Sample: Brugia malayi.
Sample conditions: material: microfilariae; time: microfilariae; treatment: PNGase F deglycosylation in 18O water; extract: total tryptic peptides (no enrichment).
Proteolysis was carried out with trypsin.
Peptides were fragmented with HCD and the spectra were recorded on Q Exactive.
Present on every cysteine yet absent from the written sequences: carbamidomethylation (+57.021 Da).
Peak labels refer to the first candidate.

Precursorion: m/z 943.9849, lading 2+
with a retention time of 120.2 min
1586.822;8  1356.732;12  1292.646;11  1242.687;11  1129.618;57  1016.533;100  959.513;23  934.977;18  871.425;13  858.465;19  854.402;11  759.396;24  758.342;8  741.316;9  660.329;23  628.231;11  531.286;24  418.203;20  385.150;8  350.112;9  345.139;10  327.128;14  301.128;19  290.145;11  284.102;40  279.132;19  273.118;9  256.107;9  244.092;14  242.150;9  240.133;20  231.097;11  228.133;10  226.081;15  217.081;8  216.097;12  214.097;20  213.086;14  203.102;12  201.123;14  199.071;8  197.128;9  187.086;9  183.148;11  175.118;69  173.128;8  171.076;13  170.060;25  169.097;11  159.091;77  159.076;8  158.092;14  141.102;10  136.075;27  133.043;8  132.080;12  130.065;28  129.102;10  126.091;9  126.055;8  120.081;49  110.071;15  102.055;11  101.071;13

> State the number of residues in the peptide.
16 amino acid residues.

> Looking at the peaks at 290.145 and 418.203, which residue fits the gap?
The spacing comes out at 128.058. That corresponds to glutamine (Q), residue mass 128.059.

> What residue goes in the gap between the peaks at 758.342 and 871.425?
Spacing 113.083 -> leucine or isoleucine (L/I), residue mass 113.084.

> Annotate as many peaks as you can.
175.118 y1 +R; 290.145 y2 +D; 418.203 y3 +Q; 531.286 y4 +I; 660.329 y5 +E; 759.396 y6 +V; 858.465 y7 +V; 959.513 y8 +T; 1016.533 y9 +G; 1129.618 y10 +L; 1356.732 y12 +NL; 1586.822 y14 +TE; 301.128 b2 +WN; 758.342 b6; 871.425 b7 +L; 158.092 y1-NH3; 273.118 y2-NH3; 284.102 b2-NH3; 385.150 b3-NH3; 628.231 b5-NH3; 741.316 b6-NH3; 854.402 b7-NH3; 934.977 p-H2O^2; 159.076 GT internal; 173.128 TV-CO internal; 201.123 TV internal; 203.102 TE-CO internal; 213.086 TE-H2O internal; 216.097 NT internal; 226.081 EN-H2O internal; 228.133 NL internal; 231.097 TE internal; 242.150 IQ internal; 244.092 EN internal; 327.128 NTE-H2O internal; 345.139 NTE internal; 101.071 imm Q; 102.055 imm E; 159.091 imm W

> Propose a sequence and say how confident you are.
#1 WNTENLLGTVVEIQDR [almost certain, 99%]

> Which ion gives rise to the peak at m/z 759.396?
The m/z 759.396 peak is y6, meaning the last 6 residues (VEIQDR), charge 1+.

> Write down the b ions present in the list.
b2, b6 and b7.